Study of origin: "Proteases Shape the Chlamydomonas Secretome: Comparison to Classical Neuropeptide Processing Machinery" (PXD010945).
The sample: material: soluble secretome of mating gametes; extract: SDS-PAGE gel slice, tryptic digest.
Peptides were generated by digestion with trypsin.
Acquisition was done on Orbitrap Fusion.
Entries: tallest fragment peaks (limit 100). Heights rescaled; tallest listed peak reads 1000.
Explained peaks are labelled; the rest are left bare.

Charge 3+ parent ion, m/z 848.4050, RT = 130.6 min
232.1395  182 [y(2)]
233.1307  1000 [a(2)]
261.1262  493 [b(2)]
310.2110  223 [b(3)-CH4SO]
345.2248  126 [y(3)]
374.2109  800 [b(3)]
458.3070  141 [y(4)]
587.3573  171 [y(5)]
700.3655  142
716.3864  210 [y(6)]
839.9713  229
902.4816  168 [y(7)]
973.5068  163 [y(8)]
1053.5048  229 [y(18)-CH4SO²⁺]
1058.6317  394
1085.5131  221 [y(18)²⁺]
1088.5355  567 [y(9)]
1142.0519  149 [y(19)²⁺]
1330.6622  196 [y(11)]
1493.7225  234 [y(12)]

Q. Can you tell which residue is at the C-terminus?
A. R = arginine.

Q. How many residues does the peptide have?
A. Length: 21 residues.

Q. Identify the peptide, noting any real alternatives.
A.
1. M(ox)LIASIM(ox)EEYNKDAWEEIIGR (prob. 0.90)